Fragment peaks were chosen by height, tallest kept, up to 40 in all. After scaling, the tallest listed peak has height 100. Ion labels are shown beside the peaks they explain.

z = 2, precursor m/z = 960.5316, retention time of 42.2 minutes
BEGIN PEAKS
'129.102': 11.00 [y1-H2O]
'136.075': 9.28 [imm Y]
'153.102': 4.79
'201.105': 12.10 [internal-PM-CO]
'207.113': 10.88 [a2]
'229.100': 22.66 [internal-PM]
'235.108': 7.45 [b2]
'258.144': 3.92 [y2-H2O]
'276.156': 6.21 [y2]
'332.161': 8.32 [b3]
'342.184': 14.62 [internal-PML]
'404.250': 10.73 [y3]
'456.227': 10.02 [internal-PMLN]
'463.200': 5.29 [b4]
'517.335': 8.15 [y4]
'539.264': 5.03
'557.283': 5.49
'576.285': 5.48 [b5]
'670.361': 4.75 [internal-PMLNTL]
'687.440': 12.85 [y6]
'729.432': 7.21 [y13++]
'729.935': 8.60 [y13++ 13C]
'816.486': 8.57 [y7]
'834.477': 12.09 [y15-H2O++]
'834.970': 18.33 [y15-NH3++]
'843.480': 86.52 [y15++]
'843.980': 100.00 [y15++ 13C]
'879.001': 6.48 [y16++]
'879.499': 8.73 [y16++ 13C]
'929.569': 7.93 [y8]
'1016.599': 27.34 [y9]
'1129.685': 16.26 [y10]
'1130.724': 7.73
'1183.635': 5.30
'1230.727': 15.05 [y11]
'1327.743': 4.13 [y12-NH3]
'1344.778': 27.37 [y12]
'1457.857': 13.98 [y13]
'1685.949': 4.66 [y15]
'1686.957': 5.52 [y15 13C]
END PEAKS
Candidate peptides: {"YAPMLNTLSLEGLLKEK": "high, 99%"}
PTMs: none; Protein's organism: Akkermansia muciniphila

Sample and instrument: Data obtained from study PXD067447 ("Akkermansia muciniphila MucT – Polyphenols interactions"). The sample is from Akkermansia muciniphila ATCC BAA-835. The sample: strain: MucT (ATCC BAA-835); material: cells; medium: basal medium; treatment: vehicle control; time: 12 h. Protease: trypsin. MS instrument: Orbitrap Exploris 480 | fragmentation: HCD.